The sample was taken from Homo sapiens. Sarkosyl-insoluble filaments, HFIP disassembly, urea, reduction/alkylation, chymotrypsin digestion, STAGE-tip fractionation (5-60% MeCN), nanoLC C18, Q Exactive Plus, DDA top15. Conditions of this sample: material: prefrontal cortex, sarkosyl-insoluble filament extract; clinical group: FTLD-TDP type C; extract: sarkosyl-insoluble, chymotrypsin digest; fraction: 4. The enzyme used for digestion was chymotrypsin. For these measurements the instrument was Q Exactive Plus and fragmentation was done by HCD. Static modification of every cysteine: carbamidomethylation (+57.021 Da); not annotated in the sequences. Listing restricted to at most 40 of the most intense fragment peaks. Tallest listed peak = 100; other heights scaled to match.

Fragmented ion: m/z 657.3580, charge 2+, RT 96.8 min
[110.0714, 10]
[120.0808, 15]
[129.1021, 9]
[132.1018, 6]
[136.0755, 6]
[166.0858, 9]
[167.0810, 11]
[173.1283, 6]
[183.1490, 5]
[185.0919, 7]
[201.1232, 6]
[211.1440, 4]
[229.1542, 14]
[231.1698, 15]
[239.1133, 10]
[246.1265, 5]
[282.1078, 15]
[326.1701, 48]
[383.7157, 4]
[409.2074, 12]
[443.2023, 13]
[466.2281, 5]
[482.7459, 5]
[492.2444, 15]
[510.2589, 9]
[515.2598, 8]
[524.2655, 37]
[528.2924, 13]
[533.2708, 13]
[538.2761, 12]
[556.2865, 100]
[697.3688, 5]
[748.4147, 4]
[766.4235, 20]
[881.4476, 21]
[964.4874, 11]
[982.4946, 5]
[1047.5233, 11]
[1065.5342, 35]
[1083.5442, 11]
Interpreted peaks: 110.07: Imm-H, 120.08: Imm-F, 132.10: y1, 173.13: int(TV-CO), 183.15: int(IP-CO), 201.12: int(TV), 211.14: int(IP), 231.17: y2, 239.11: b2, 326.17: int(PLD), 383.72: b7++, 443.20: b4, 482.75: b9-H2O++, 528.29: a5, 533.27: b10-H2O++, 538.28: b5-H2O, 556.29: b5, 748.41: b7-H2O, 766.42: b7, 881.45: b8, 964.49: b9-H2O, 982.49: b9, 1065.53: b10-H2O, 1083.54: b10
Best candidate: HTGFIPLDTTVL [99%]
Modifications: none
Calculated mass: 1312.7027 Da
Mass error: -1.0 ppm
Intensity explained: 69%
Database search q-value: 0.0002
Protein: Auxilin (DNAJC6, O75061)
Protein's organism: Homo sapiens
Neutral mass: 1312.701 Da
Order taken from the database: H1-T2, G3-F4, P6-L7